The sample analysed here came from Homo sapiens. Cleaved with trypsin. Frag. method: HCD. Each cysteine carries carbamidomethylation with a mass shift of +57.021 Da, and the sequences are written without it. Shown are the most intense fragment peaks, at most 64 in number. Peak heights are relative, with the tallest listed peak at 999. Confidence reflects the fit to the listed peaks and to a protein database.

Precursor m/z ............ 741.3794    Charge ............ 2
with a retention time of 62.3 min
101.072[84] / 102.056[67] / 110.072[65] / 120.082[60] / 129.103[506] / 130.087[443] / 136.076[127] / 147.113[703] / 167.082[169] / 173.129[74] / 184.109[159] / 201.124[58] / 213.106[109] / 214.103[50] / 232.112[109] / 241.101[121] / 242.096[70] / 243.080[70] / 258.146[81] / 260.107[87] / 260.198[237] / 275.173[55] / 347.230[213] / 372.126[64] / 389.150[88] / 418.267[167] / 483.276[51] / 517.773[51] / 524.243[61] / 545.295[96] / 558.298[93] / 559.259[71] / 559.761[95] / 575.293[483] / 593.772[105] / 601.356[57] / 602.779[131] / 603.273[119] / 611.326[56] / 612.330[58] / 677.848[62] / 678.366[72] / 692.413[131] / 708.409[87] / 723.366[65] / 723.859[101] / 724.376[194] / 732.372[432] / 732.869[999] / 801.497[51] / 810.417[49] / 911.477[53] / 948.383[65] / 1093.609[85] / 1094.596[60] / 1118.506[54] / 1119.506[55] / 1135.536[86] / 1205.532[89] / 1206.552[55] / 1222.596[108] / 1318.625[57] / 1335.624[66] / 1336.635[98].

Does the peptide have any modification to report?
No modification to report.

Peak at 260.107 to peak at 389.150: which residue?
The spacing comes out at 129.043. That corresponds to glutamate (E), residue mass 129.043.

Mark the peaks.
147.113 (y1 +K), 260.198 (y2 +L), 347.230 (y3 +S), 418.267 (y4 +A), 801.497 (y7 +RQV), 1093.609 (y9 +YE), 260.107 (b2 +QM), 389.150 (b3 +E), 129.103 (y1-H2O), 130.087 (y1-NH3), 242.096 (b2-H2O), 243.080 (b2-NH3), 372.126 (b3-NH3), 948.383 (b7-NH3), 1118.506 (b9-NH3), 559.259 (b9-H2O^2), 1205.532 (b10-NH3), 602.779 (b10-H2O^2), 603.273 (b10-NH3^2), 1318.625 (b11-NH3), 101.072 (a1), 232.112 (a2), 732.372 (p-H2O^2), 732.869 (p-NH3^2), 173.129 (SL-CO internal), 201.124 (SL internal), 258.146 (VAS internal), 102.056 (E immonium), 136.076 (Y immonium), 559.761 (b9-H2O^2 13C), 1119.506 (b9-NH3 13C)

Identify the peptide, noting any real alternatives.
QMEYERQVASLK, secure, 99%